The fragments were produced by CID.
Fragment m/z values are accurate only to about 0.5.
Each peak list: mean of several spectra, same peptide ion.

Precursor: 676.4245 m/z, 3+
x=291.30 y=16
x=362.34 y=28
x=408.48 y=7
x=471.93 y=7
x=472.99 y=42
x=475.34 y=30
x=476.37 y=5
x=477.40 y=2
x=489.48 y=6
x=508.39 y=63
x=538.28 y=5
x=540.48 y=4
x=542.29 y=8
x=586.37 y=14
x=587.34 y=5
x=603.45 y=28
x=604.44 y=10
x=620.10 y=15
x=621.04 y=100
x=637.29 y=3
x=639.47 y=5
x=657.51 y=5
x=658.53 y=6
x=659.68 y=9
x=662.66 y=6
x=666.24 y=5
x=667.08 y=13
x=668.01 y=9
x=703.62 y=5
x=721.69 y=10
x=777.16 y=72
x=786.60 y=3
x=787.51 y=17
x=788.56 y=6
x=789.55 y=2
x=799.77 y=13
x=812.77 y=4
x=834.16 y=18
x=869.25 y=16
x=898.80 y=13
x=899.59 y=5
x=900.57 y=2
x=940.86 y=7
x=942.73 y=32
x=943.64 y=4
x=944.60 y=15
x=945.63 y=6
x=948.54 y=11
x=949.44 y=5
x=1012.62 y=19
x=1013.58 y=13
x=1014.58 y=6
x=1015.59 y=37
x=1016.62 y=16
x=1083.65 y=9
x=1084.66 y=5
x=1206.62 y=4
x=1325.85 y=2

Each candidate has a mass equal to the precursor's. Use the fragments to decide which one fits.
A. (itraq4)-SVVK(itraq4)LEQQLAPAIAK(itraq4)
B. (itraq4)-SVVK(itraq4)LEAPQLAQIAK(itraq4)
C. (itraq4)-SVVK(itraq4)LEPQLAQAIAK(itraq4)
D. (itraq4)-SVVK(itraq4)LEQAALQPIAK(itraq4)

Answer: B
For the b and y ions, the match counts are 14 for A, 19 for B, 13 for C and 13 for D.

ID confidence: 0.99
Fragment annotation:
y1: 291.30
y2: 362.34
b5^2+: 408.48
b6^2+: 472.99
y3: 475.34
y3 isotope: 476.37
b7^2+: 508.39
y9^2+: 542.29
y4-NH3: 586.37
y4-NH3 isotope: 587.34
y4: 603.45
y4 isotope: 604.44
b9^2+: 621.04
b12^2+: 777.16
y6: 787.51
y6 isotope: 788.56
y12^2+: 799.77
b14^2+: 869.25
y14^2+: 898.80
b6: 944.60
b6 isotope: 945.63
y8: 1012.62
y8 isotope: 1013.58
b7: 1015.59
b7 isotope: 1016.62
y9: 1083.65
y9 isotope: 1084.66
y11: 1325.85